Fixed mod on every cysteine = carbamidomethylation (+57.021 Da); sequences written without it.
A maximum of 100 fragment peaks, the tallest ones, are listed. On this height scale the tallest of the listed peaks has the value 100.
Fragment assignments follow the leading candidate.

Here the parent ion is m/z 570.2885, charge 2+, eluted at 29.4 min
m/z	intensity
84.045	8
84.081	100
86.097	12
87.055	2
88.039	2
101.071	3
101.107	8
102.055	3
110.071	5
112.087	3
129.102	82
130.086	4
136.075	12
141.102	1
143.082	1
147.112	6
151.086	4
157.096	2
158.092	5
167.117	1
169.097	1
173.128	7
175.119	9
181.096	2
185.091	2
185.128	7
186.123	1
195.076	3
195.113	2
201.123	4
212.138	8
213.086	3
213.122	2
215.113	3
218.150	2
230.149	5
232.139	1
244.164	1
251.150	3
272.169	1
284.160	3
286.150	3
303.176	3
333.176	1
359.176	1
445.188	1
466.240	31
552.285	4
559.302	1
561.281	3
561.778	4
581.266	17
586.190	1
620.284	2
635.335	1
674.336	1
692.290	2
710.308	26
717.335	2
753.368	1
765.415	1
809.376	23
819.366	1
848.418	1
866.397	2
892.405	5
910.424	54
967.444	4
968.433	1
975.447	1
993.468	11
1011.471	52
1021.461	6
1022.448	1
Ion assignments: 84.045 [imm E-18] | 84.081 [imm K-17] | 88.039 [imm D] | 101.107 [a1] | 102.055 [imm E] | 112.087 [imm R-17] | 136.075 [imm Y] | 158.092 [y1-17] | 173.128 [internal TV-28] | 175.119 [y1] | 201.123 [internal TV] | 212.138 [b2-18] | 213.122 [b2-17] | 215.113 [y2-17] | 230.149 [b2] | 232.139 [y2] | 286.150 [y3-17] | 303.176 [y3] | 445.188 [internal TVED] | 466.240 [y4] | 559.302 [b5] | 561.281 [parent-18^2] | 561.778 [parent-17^2] | 581.266 [y5] | 674.336 [b6] | 710.308 [y6] | 809.376 [y7] | 892.405 [y8-18] | 910.424 [y8] | 993.468 [y9-18] | 1011.471 [y9]
Interpretation: KTTVEDYAGR - almost certain
Mass error: +0.5 ppm
Backbone bonds with an ion: 9 of 9
Source protein: Protein quiver (MEDL_61904, A0A8S3UVL6)
Protein's organism: Mytilus edulis

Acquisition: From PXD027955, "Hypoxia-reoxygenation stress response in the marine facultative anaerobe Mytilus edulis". Material from Mytilus edulis was analysed. The sample: material: digestive gland mitochondria; extract: phosphoprotein enrichment; treatment: hypoxia-reoxygenation (10 min anoxia, 15 min reoxygenation). Cleavage enzyme: trypsin. Measurements were performed with Q Exactive as the instrument.